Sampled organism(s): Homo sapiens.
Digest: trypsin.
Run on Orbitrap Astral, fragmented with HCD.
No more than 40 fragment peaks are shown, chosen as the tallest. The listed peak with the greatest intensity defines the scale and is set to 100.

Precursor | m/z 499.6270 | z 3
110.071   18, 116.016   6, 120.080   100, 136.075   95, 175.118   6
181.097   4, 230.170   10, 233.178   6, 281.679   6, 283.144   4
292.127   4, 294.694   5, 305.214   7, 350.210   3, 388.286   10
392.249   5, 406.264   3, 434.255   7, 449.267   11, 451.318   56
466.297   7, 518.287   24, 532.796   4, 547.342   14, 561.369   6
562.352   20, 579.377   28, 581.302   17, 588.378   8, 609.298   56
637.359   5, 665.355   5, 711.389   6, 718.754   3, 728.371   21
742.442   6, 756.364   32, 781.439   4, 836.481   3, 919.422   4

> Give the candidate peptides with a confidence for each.
1. (tmtpro)-ELFSQHK(tmtpro), probability 98%

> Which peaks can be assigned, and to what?
* 110.071 = imm. H
* 120.080 = imm. F
* 294.694 = y2++
* 305.214 = intact tag
* 350.210 = y3-NH3++
* 406.264 = a1
* 434.255 = b1
* 451.318 = y1
* 547.342 = b2
* 588.378 = y2
* 781.439 = b4

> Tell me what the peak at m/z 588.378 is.
That peak, m/z 588.378, is y2: the last 2 residues (HK), charge 1+.